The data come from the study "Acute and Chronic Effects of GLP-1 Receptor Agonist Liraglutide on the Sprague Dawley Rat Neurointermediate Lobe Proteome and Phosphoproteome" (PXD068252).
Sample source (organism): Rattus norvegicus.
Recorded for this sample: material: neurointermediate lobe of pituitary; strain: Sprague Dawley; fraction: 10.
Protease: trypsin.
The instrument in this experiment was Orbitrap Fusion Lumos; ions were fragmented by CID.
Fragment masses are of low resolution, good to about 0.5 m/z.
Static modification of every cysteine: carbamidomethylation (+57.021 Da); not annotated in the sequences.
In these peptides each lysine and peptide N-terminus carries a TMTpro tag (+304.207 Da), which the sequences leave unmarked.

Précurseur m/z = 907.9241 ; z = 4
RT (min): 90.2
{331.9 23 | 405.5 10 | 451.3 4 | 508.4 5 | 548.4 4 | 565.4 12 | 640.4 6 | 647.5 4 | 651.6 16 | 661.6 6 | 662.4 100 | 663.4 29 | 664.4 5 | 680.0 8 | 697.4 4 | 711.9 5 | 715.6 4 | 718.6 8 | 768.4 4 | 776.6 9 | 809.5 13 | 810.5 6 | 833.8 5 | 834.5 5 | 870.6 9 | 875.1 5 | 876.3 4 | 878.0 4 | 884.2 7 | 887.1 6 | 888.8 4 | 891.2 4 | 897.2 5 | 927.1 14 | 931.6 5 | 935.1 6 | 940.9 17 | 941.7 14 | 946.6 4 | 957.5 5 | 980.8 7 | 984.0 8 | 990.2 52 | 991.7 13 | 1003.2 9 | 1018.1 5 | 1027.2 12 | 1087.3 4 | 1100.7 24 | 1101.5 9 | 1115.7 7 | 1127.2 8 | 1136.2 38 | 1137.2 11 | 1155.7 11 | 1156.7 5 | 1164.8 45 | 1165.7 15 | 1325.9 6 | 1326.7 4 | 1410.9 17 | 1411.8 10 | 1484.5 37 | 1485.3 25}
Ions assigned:
- 451.3: y1+ +K
- 508.4: y2+ +G
- 565.4: y3+ +G
- 662.4: y4+ +P
- 331.9: y4++
- 809.5: y5+ +F
- 405.5: y5++
- 651.6: y10++
- 680.0: y11++ +G
- 870.6: b5+
- 647.5: b8++ +S[Phospho]QQ
- 711.9: b9++ +E
- 776.6: b10++ +E
- 833.8: b11++ +D
- 927.1: b13++ +GE
- 991.7: b14++ +E
- 1027.2: b15++ +A
- 1100.7: b16++ +M[Oxidation]
- 1136.2: b17++ +A
- 1164.8: b18++ +G
- 1325.9: b21++ +PPQ
- 1410.9: b23++ +GL
- 1484.5: b24++ +F
- 548.4: y3-NH3+
- 878.0: b13-H3PO4++
- 1018.1: b15-H2O++
- 1087.3: b17-H3PO4++
- 1127.2: b17-H2O++
- 1115.7: b18-H3PO4++
- 1155.7: b18-H2O++
- 663.4: y4+ iso1
- 810.5: y5+ iso1
Possible identities:
1) GELEHS[Phospho]QQEEDGEEAM[Oxidation]AGPPQGLFPGGK (confidence 75%)
Neutral mass: 3627.667 Da